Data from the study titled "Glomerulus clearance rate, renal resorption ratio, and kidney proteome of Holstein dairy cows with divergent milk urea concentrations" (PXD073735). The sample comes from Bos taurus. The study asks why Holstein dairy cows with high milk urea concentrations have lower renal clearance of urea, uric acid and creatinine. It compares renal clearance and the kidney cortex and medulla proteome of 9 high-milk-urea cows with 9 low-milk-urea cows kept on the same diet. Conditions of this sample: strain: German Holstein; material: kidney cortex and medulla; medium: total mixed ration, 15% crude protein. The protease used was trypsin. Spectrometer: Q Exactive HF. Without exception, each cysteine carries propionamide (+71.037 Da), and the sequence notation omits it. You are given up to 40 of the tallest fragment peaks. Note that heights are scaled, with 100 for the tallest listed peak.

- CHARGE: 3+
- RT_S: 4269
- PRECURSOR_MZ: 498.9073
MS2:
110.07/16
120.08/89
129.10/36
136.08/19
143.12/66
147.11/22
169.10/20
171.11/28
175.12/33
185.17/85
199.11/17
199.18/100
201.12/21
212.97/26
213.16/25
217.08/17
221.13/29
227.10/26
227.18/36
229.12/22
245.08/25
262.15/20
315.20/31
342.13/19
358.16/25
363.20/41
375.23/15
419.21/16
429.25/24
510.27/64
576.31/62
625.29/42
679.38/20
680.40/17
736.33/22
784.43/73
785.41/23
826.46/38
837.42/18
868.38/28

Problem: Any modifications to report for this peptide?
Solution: The answer is no.

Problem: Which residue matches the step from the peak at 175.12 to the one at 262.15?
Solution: Gap: 87.03 | Match: serine (S) | Residue mass: 87.03

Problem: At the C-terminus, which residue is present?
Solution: That is arginine (R).

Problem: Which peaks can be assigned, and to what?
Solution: 175.12 y1 +R; 262.15 y2 +S; 363.20 y3 +T; 510.27 y4 +F; 625.29 y5 +D; 868.38 y7 +DQ; 171.11 b2 +GL; 736.33 y6-NH3; 143.12 a2; 358.16 int(IDE); 120.08 immonium F

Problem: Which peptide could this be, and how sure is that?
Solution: GLIDEVDQDFTSR
Posterior probability: 0.99

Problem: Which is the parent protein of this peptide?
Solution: Fibrinogen alpha chain (FGA, P02672), residues 75 to 87.